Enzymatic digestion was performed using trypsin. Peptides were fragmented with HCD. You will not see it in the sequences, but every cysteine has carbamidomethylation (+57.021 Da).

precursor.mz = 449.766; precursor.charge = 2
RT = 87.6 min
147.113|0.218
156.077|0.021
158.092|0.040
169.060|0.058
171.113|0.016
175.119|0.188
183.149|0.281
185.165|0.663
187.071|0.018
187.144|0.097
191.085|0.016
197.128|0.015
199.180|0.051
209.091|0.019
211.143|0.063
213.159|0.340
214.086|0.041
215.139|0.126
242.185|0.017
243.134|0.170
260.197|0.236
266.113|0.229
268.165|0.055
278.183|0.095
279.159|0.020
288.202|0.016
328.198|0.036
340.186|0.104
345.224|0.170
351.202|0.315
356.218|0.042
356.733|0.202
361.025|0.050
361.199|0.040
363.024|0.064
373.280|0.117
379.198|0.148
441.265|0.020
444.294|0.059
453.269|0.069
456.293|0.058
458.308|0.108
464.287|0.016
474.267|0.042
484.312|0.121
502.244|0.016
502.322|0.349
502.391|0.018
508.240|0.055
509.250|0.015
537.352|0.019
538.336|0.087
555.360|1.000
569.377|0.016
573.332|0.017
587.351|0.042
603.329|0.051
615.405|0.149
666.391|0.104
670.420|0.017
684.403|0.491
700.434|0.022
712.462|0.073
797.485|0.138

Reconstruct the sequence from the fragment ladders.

Precursor m/z 449.766 at 2+ works out to 897.517 Da neutral mass.

y ladder as read from the C-terminus, with water plus a proton (19.018) as the base:
y1 147.113: +128.095 = K
y2 260.197: +113.084 = L/I
y3 373.280: +113.083 = L/I
y4 502.322: +129.042 = E
y5 615.405: +113.083 = L/I
y6 712.462: +97.057 = P
How far from the last y ion to MH+? 186.06 = a gap that fits W, or A + D, or E + G (order open)

These singly charged ions give only part of the sequence: <gap 186.06>PLELLK. L = Leu or Ile.

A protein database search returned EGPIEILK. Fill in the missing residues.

EG accounts for the 186.06 gap (calc. 186.064).
The whole peptide comes to 897.517 Da, against 897.517 measured.

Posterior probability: 99%
Ions assigned:
502.32  y4
260.20  y2
266.11  b3-H2O
147.11  y1
356.73  y6(2+)
615.41  y5
379.20  b4-H2O
484.31  y4-H2O
373.28  y3
340.19  int. PIE
712.46  y6
453.27  int. PIEI
169.06  b2-H2O
508.24  b5-H2O
268.17  int. GPI
356.22  int. IEI
187.07  b2
242.19  y2-H2O